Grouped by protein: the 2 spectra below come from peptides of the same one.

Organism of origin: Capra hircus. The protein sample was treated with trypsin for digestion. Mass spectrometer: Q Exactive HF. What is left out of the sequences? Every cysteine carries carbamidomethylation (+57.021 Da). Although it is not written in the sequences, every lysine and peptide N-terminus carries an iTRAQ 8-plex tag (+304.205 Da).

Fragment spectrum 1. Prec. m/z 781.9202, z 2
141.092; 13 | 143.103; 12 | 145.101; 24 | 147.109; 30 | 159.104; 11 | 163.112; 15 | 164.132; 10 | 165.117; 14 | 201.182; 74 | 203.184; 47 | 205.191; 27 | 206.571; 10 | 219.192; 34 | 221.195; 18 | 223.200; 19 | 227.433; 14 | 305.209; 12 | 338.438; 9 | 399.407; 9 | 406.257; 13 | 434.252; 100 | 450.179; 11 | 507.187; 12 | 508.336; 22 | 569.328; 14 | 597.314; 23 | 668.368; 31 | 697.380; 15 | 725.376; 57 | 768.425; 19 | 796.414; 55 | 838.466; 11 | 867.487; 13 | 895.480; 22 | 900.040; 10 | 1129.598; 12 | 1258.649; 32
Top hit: EYQAVCGK [confident]
Ion assignments:
508.34  y2
668.37  y3
838.47  y5
1129.60  y7
434.25  b1
597.31  b2
725.38  b3
796.41  b4
895.48  b5
406.26  a1
569.33  a2
697.38  a3
867.49  a5

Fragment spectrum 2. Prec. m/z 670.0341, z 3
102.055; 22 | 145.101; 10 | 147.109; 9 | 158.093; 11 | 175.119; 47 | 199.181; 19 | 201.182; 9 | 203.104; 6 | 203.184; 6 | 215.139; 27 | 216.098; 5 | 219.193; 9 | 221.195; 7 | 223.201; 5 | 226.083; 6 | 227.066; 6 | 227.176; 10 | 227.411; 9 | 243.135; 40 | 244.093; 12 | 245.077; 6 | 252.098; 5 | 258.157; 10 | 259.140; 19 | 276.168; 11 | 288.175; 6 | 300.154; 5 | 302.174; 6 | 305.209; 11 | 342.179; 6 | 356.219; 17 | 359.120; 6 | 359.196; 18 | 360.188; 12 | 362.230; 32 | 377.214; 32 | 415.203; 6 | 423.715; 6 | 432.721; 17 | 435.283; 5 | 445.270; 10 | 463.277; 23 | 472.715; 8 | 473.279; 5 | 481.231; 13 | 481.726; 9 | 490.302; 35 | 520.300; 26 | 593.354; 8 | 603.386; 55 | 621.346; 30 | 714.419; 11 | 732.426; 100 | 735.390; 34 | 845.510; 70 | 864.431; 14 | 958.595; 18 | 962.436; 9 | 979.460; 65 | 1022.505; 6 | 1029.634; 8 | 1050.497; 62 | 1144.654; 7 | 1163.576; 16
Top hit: GTGTNEDALIEILTTR [confident]
Ion assignments:
175.12  y1
276.17  y2
377.21  y3
490.30  y4
603.39  y5
732.43  y6
845.51  y7
958.60  y8
1029.63  y9
1144.65  y10
362.23  b1
463.28  b2
520.30  b3
621.35  b4
735.39  b5
864.43  b6
979.46  b7
1050.50  b8
1163.58  b9
158.09  y1-17
258.16  y2-18
259.14  y2-17
360.19  y3-17
473.28  y4-17
714.42  y6-18
445.27  b2-18
962.44  b7-17
435.28  a2
593.35  a4
1022.51  a8
199.18  internal LI-28
203.10  internal TT
215.14  internal LT
216.10  internal TN
226.08  internal NE-18
227.07  internal ED-18
227.18  internal LI
243.14  internal IE
244.09  internal NE
245.08  internal ED
300.15  internal DAL
356.22  internal LIE
359.12  internal NED
102.06  E immonium

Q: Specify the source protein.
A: Annexin (ANXA3, A0A8C2NM08).

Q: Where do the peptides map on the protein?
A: EYQAVCGK (86-93), GTGTNEDALIEILTTR (132-147).

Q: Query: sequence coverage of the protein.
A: That is 24 of 350 residues, so 7%.